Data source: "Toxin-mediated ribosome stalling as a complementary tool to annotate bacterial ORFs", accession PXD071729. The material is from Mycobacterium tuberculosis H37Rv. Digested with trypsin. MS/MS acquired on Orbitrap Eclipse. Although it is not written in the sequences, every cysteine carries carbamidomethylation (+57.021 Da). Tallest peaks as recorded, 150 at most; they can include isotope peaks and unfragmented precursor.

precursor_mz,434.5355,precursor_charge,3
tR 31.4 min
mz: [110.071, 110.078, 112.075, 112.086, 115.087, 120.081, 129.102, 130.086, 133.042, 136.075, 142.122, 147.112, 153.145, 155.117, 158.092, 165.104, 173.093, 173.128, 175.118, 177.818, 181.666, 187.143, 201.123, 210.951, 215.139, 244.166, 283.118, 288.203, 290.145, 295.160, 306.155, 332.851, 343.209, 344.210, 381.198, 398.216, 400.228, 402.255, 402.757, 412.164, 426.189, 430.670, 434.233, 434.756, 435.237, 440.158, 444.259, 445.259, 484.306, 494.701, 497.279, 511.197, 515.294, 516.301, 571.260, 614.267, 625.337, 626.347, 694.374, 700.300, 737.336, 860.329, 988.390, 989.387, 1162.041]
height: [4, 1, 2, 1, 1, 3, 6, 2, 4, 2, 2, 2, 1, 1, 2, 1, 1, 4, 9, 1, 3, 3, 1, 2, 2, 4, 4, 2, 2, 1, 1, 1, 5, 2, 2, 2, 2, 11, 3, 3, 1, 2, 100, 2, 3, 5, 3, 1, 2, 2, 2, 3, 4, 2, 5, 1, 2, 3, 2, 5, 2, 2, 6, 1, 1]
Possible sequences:
1) ITVGACEGSHDR, probability 99%
Modifications: only the fixed ones | Elemental formula: C51H84N18O20S | Mass error: +1.3 ppm | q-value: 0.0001 | Protein: Pyruvate kinase (pyk, P9WKE5) | Position in protein: 93-104 | Neutral mass: 1300.585 Da | Stretches of unproven order: I1-T2, G4-A5, G8-H10
Labelled peaks: y1 (175.118) | y9 (988.390) | y5 (571.260) | y6 (700.300) | Imm-H (110.071) | Imm-C(cam) (133.042) | a2 (187.143) | y9(2+) (494.701) | y7 (860.329) | y2 (290.145) | y7(2+) (430.670) | b2 (215.139) | y1-NH3 (158.092) | y9+i (989.387) | Imm-R-NH3 (112.086)
Probably mixed in: RPGSIGGCATPAR (3+), giving y3 (343.209) | b4 (398.216) | y4 (444.259) | y5 (515.294)